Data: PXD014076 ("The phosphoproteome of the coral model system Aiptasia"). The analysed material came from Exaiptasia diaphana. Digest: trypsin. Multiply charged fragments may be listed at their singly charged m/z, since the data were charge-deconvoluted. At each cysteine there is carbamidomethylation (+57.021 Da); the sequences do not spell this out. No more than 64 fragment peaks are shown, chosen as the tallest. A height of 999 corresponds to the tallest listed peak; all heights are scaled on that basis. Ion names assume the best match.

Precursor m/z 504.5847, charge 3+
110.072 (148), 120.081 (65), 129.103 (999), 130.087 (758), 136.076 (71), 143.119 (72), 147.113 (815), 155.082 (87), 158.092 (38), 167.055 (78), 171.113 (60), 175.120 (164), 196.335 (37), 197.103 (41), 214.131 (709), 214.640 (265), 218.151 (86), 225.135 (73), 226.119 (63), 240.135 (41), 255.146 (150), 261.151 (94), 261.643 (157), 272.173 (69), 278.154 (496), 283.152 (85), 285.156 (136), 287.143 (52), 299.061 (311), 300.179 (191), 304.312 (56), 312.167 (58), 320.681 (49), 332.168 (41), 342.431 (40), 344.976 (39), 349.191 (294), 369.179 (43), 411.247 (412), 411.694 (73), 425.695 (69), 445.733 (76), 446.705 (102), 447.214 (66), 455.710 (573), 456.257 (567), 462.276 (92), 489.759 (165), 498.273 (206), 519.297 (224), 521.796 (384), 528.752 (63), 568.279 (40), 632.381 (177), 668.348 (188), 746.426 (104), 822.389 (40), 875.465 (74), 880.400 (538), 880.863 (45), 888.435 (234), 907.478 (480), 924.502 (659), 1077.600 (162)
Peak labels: y1 at 147.113, y2 at 278.154, y3 at 349.191, y4 at 462.276, y6 at 632.381, y7 at 746.426, y8 at 875.465, b2 at 214.131, y1-H2O at 129.103, y1-NH3 at 130.087, y3-NH3 at 332.168, b2-NH3 at 197.103, b3-H3PO4 at 283.152, b4-H3PO4 at 411.247, b6-H3PO4 at 668.348, int NGL at 285.156
Match: RGS[Phospho]KQENGLLAMK, 99%
PTMs: phosphorylation on S3; Elemental formula: C59H107N20O22PS; Monoisotopic mass: 1510.7327 Da; Mass error: -0.3 ppm; Explained intensity: 42%; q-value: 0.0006; Observed mass: 1510.732 Da